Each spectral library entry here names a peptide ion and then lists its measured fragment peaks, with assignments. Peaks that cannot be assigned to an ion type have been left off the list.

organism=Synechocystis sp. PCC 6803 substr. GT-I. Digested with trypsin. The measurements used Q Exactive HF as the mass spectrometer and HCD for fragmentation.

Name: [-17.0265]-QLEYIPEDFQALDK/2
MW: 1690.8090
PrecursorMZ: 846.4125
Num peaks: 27
120.081 3 imm F
136.076 76 imm Y
197.129 5 a(2)
225.123 12 b(2)
227.103 2 internal-PE
262.140 3 y(2)
265.118 2 internal-EY-CO
293.113 10 internal-EY
326.171 6 a(3)
342.130 5 internal-PED
354.166 51 b(3)
446.261 7 y(4)
462.199 2 internal-DFQA
489.198 2 internal-PEDF
489.234 16 a(4)
517.230 27 b(4)
531.759 10 y(9)^2
574.320 3 y(5)
617.256 5 internal-PEDFQ
688.293 9 internal-PEDFQA
721.387 6 y(6)
836.415 5 y(7)
965.459 3 y(8)
1044.501 2 y(9)-H2O
1045.495 2 y(9)-H2O isotope
1062.511 100 y(9)
1175.593 4 y(10)
Conf.: 99%

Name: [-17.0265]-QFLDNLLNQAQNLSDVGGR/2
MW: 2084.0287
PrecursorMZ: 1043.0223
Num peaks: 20
289.162 55 y(3)
343.162 20 internal-LDN
372.192 17 b(3)
388.231 26 y(4)
487.220 11 b(4)
503.257 15 y(5)
590.290 35 y(6)
601.262 31 b(5)
703.373 12 y(7)
714.346 100 b(6)
817.420 27 y(8)
827.431 11 b(7)
945.481 26 y(9)
1016.511 45 y(10)
1069.529 12 b(9)
1144.572 22 y(11)
1241.594 18 y(12)-NH3
1258.617 77 y(12)
1354.673 10 y(13)-NH3
1371.700 42 y(13)
Conf.: 99%

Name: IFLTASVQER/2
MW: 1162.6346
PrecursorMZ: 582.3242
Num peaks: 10
86.097 100 imm L/I
102.055 7 imm E
120.081 11 imm F
175.119 11 y(1)
233.165 22 a(2)
261.160 18 b(2)
618.320 6 y(5)
689.358 9 y(6)
790.406 17 y(7)
903.492 18 y(8)
Conf.: 99%